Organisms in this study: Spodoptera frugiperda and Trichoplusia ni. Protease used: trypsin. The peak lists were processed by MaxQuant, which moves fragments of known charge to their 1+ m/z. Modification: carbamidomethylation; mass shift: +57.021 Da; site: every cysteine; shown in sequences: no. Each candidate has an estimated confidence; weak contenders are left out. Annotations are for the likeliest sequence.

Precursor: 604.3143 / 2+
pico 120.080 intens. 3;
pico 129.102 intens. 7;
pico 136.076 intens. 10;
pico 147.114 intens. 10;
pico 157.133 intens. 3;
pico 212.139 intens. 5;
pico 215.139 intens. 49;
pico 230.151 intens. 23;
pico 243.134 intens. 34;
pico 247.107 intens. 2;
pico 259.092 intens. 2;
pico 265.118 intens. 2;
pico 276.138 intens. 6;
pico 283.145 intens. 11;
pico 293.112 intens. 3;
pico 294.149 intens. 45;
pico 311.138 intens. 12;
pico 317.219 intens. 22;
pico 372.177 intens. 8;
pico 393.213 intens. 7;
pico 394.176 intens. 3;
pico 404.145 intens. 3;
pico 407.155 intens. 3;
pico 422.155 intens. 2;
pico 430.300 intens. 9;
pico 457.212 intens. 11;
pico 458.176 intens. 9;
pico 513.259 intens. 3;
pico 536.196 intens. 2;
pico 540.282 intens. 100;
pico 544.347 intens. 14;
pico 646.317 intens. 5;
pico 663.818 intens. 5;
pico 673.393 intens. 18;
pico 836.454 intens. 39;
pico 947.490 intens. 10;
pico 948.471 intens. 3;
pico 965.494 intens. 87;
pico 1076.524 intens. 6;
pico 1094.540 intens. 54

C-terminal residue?
Lysine, K.

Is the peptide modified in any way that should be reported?
No, nothing to report.

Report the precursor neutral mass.
From (m/z − 1.00728) × 2 we get 1206.614 Da.

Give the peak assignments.
147.114 -> y1 +K, 317.219 -> y3 +GL, 430.300 -> y4 +I, 544.347 -> y5 +N, 673.393 -> y6 +E, 836.454 -> y7 +Y, 965.494 -> y8 +E, 1094.540 -> y9 +E, 243.134 -> b2 +IE, 372.177 -> b3 +E, 129.102 -> y1-H2O, 947.490 -> y8-H2O, 948.471 -> y8-NH3, 1076.524 -> y9-H2O, 215.139 -> a2, 259.092 -> int EE, 265.118 -> int EY-CO, 293.112 -> int EY, 404.145 -> int EEY-H2O, 407.155 -> int YEN, 422.155 -> int EEY, 536.196 -> int EYEN, 136.076 -> Y immonium

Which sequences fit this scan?
IEEYENIGLK (99%)

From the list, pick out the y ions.
y1, y3, y4, y5, y6, y7, y8 and y9.

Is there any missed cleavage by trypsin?
None were missed.

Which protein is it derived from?
UDP-N-acetylglucosamine diphosphorylase (LOC113492262, A0A7E5VB32, Trichoplusia ni), residues 185 to 194.